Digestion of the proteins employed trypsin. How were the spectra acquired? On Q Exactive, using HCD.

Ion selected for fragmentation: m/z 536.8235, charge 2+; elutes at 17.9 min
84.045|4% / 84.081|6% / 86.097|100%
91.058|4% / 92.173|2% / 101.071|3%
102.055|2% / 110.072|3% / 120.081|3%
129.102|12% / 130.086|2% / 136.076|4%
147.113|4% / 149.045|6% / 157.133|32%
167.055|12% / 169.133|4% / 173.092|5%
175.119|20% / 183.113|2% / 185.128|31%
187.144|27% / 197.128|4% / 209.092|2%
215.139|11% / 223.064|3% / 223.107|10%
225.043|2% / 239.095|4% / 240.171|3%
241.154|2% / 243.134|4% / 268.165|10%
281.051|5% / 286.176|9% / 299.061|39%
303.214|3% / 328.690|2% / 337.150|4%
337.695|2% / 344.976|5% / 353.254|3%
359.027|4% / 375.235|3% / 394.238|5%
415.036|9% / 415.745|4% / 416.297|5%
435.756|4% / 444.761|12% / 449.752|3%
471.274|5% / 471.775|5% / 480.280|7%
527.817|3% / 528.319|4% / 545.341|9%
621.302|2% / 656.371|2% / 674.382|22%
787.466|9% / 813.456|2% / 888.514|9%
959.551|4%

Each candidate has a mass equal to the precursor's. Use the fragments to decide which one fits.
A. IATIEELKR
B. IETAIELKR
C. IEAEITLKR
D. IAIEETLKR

Answer A: IATIEELKR. A count of matched b and y ions gives 14 for A, 7 for B, 6 for C and 8 for D.

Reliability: 0.99
Explained peaks:
- immonium E-H2O, 84.045
- immonium K-NH3, 84.081
- immonium L/I, 86.097
- immonium E, 102.055
- a2, 157.133
- int. AT, 173.092
- y1, 175.119
- b2, 185.128
- int. TI-CO, 187.144
- int. TI-H2O, 197.128
- int. TI, 215.139
- int. IE, 243.134
- b3-H2O, 268.165
- b3, 286.176
- y2, 303.214
- y5-H2O^2+, 328.690
- y5^2+, 337.695
- y6^2+, 394.238
- y3, 416.297
- y7-H2O^2+, 435.756
- y7^2+, 444.761
- y8-H2O^2+, 471.274
- y8-H2O^2+ isotope, 471.775
- y8^2+, 480.280
- precursor-H2O^2+, 527.817
- precursor-H2O^2+ isotope, 528.319
- y4, 545.341
- y5-H2O, 656.371
- y5, 674.382
- y6, 787.466
- y7, 888.514
- y8, 959.551